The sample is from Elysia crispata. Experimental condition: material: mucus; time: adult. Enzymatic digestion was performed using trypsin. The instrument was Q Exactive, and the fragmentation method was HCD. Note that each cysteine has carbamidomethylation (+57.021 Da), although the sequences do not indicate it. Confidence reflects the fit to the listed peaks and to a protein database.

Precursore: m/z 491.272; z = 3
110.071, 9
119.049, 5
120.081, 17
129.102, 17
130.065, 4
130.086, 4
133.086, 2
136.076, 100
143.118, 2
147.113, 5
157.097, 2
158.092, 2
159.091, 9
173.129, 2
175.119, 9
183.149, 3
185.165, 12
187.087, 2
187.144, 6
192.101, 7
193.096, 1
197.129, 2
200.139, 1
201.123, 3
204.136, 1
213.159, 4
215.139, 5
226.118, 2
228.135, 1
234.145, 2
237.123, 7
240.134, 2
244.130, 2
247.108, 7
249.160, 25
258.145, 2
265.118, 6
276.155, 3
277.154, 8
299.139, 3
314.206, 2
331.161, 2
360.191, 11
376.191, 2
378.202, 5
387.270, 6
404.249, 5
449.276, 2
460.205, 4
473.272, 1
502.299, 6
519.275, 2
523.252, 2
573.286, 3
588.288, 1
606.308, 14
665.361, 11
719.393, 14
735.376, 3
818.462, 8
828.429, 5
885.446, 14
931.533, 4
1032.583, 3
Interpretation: YLYTLVISDKEK (99%)
PTMs: none
Chemical formula: C69H110N14O21
Share of listed intensity explained: 67%
Protein match: Large ribosomal subunit protein eL38 (RRG08_027813, A0AAE0YWX6)
Location: 41-52
Organism: Elysia crispata
Measured neutral mass: 1470.794 Da
Interpreted peaks: 136.076: Imm-Y; 249.160: a2; 129.102: y1-18; 606.308: y5; 719.393: y6; 185.165: int. LV-28; 360.191: int. LYT-18; 818.462: y7; 277.154: b2; 237.123: int. YT-28; 247.108: int. YT-18; 187.144: int. TL-28; 265.118: int. YT; 147.113: y1; 378.202: int. LYT; 404.249: y3; 215.139: int. TL; 213.159: int. LV; 130.086: y1-17; 460.205: int. SDKE; 201.123: int. IS; 1032.583: y9; 276.155: y2; 519.275: y4; 197.129: int. TL-18; 258.145: y2-18; 523.252: b4-18; 244.130: int. DK; 331.161: int. SDK; 173.129: int. IS-28; 314.206: int. TLV